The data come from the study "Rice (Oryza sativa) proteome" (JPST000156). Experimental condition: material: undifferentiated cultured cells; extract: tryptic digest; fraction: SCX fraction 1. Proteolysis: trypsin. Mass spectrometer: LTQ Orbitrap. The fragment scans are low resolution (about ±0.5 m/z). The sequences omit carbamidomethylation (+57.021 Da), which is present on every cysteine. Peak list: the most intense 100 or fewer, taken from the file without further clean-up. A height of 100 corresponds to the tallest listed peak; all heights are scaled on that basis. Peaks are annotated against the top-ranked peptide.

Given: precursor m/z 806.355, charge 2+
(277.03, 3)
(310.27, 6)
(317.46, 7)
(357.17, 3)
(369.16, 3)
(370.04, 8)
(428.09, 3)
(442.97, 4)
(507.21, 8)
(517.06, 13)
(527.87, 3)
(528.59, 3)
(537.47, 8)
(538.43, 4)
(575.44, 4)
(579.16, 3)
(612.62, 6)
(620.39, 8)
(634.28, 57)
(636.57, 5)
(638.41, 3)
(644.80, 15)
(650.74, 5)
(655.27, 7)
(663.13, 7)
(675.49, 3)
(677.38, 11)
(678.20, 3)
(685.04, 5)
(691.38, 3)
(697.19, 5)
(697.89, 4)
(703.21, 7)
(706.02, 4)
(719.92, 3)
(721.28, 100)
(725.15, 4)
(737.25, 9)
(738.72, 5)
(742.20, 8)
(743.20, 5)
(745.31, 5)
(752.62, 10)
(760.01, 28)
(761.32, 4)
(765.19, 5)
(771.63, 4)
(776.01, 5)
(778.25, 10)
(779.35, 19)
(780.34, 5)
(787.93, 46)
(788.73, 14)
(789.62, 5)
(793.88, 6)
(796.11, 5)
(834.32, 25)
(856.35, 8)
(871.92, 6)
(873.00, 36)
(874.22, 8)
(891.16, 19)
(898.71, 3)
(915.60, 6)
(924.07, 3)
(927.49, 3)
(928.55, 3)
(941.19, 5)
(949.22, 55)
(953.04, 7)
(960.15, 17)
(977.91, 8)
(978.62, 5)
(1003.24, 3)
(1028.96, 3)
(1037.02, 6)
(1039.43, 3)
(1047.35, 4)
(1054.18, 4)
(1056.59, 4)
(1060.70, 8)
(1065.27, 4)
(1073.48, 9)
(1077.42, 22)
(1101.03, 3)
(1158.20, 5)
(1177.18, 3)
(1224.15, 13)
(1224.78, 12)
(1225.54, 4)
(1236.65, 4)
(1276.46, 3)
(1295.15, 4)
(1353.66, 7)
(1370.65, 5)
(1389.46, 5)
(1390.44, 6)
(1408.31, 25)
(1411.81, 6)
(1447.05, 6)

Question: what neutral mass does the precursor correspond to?
Taking the proton mass 1.00728 off the m/z and then multiplying by 2 gives 1610.695 Da.

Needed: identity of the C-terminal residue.
The residue is lysine (K).

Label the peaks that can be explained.
b_3-H2O: 370.04
a_4: 507.21
b_4-H2O: 517.06
y_6: 634.28
b_5: 663.13
y_12++: 677.38
y_7-H2O: 703.21
y_7: 721.28
y_13++: 742.20
b_6-H2O: 760.01
b_6-NH3: 761.32
b_6: 778.25
y_8: 834.32
b_7: 891.16
y_9: 949.22
b_8-H2O: 960.15
b_9-H2O: 1047.35
b_9: 1065.27
y_10: 1077.42
y_11: 1224.78
y_12: 1353.66
b_12-H2O: 1390.44
b_12: 1408.31

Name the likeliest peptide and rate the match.
EEEFQDLSSDDIGK
P(correct): 99%